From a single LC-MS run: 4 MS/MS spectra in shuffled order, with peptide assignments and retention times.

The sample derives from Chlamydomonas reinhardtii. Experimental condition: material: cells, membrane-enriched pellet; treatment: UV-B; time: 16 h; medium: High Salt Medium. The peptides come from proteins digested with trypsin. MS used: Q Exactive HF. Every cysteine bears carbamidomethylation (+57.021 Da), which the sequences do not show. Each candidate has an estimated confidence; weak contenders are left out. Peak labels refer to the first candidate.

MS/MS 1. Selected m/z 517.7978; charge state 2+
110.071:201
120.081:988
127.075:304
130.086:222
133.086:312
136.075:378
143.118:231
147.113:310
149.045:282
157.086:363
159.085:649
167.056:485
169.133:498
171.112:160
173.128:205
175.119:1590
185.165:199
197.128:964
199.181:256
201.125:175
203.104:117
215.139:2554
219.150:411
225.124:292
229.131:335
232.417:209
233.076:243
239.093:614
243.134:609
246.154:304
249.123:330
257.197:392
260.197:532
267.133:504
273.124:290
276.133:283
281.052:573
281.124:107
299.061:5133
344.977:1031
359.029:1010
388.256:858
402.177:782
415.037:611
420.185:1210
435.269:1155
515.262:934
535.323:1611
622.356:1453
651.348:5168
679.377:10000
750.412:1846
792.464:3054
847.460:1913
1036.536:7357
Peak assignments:
- 120.081: F immonium
- 130.086: y1-17
- 147.113: y1
- 215.139: a2
- 225.124: b2-18
- 243.134: b2
- 260.197: y2
- 276.133: int(FGA)
- 388.256: y4
- 535.323: y5
- 622.356: y6
- 679.377: y7
- 792.464: y8
Top candidate: ELLGSFGAIK - 99%
RT: 47.4 min

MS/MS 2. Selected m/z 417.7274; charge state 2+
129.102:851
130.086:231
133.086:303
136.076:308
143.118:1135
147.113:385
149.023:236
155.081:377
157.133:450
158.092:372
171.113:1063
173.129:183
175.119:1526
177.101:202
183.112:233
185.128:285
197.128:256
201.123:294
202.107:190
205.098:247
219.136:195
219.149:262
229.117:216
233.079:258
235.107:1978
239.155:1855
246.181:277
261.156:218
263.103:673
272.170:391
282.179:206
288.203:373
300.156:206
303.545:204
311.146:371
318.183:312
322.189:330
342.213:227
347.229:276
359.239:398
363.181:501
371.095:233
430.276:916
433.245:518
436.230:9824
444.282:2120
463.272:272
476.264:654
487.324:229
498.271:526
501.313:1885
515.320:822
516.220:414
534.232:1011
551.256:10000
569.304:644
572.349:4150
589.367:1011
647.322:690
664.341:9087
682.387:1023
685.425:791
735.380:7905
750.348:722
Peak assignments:
- 158.092: y1-17
- 175.119: y1
- 235.107: a2
- 263.103: b2
- 288.203: y2
- 342.213: y3-17
- 359.239: y3
- 430.276: y4
- 501.313: y5
- 572.349: y6
Top candidate: DFAAAALR - 99%
Probable second peptide in the scan: FGLAPTVK (2+), giving y1 147.113, b2 205.098, y2 246.181, b3 318.183, y3 347.229, y4 444.282, y5 515.320, y7 685.425
RT: 22.7 min

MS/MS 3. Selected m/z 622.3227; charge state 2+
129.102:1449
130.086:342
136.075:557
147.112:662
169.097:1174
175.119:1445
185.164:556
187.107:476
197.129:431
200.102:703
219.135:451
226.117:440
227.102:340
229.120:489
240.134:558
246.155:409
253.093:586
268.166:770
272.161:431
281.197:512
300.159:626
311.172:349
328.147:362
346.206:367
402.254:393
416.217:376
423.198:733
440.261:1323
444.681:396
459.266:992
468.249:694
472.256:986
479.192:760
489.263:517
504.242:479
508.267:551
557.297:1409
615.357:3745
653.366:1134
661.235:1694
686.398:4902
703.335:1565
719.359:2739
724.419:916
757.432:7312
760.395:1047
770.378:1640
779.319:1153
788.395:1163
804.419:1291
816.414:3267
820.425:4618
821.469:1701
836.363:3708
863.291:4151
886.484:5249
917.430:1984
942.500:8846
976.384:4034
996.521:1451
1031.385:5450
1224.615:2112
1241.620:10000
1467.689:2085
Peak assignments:
- 175.119: y1
- 200.102: int(AAG)
- 246.155: y2
- 459.266: y5
- 615.357: y7
- 686.398: y8
- 757.432: y9
- 886.484: y10
- 996.521: y11-18
Top candidate: GTAQEAAGVAAAAR - 99%
RT: 13.3 min

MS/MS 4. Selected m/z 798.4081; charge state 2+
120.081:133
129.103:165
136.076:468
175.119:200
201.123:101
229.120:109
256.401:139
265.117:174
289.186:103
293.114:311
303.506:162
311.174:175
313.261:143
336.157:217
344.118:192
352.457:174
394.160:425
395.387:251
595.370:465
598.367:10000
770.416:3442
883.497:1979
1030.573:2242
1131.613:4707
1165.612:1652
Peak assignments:
- 120.081: F immonium
- 136.076: Y immonium
- 175.119: y1
- 265.117: int(YE-28)
- 293.114: int(YE)
- 311.174: int(PVN)
- 336.157: b3
- 394.160: int(YET)
- 598.367: y5
- 770.416: y7
- 883.497: y8
- 1030.573: y9
- 1131.613: y10
Top candidate: TAYETFLGDPVNLR - 99%
RT: 62.2 min